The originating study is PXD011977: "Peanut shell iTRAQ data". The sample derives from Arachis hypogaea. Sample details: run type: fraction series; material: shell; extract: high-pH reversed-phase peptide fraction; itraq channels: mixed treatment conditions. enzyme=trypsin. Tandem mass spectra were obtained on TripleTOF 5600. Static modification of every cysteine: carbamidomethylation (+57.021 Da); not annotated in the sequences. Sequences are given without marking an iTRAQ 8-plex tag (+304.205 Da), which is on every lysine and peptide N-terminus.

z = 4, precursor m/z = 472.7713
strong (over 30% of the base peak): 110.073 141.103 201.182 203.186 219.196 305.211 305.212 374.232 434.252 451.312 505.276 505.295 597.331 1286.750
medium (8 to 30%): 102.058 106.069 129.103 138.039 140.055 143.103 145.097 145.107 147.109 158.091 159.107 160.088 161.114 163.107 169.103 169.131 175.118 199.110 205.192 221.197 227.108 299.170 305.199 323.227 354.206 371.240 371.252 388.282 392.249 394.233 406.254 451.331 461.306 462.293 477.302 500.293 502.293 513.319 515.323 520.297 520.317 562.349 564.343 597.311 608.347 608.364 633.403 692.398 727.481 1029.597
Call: EAPAGEKPEPVR
How sure: very strong, 99%
Modifications: only the fixed ones | Intensity explained: 33% | Cleavages seen: 8 of 11 | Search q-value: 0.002 | Measured neutral mass: 1887.056 Da | Order taken from the database: G5-E6, P8-E9, P10-V11
Fragment assignments: 175.118 y1, 371.240 y3, 597.331 y5, 299.170 y5^2, 515.323 y6^2, 608.347 y8^2, 1286.750 y9, 692.398 y10^2, 434.252 b1, 505.295 b2, 158.091 y1-NH3, 406.254 a1, 477.302 a2, 305.212 cleaved tag